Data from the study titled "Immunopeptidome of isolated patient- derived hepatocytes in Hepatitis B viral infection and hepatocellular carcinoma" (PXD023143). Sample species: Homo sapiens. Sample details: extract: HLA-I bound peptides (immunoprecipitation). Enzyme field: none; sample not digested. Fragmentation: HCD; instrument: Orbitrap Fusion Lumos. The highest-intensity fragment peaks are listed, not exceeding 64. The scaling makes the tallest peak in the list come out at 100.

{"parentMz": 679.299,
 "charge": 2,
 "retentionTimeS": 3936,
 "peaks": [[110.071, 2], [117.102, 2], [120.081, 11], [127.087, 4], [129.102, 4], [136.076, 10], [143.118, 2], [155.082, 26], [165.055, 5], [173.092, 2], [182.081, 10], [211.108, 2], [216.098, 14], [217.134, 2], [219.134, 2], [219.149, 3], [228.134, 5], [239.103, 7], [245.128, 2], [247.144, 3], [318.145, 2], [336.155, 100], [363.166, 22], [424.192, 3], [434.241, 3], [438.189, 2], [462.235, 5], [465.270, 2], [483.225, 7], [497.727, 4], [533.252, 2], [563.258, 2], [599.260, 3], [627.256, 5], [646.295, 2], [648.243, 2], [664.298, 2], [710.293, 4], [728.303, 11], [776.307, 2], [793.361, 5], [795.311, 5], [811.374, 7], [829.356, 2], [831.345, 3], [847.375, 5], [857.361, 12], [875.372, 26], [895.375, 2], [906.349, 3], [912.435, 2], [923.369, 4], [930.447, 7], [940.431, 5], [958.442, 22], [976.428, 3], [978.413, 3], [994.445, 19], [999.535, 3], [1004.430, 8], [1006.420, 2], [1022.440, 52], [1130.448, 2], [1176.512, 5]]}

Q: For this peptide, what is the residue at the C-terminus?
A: The residue is tyrosine (Y).

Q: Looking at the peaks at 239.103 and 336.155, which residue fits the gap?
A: With a residue mass of 97.053, proline (P) matches the gap of 97.052.

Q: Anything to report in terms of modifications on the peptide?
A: Yes. Modification list: oxidation on M3.

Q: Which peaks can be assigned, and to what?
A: y1 +Y at 182.08, y2 +G at 239.10, y3 +P at 336.16, y4 +F at 483.23, b2 +VQ at 228.13, b5 +M[Oxidation]DH at 627.26, b6 +T at 728.30, b7 +F at 875.37, b7^2+ at 438.19, b8 +F at 1022.44, b10 +PG at 1176.51, y3-H2O at 318.15, b2-NH3 at 211.11, b5-CH4SO at 563.26, b6-H2O at 710.29, b7-CH4SO at 811.37, b7-H2O at 857.36, b8-CH4SO at 958.44, b8-H2O at 1004.43, a5 at 599.26, a7 at 847.38, a8 at 994.45, int PG-CO at 127.09, int PG at 155.08, int FP-CO at 217.13, int FP at 245.13, int HTFF at 533.25, imm. H at 110.07, imm. F at 120.08, imm. Y at 136.08

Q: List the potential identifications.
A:
1. VQM[Oxidation]DHTFFPGY (confidence 99%)

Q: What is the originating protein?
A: Xanthine dehydrogenase/oxidase (XDH, P47989), residues 383 to 393.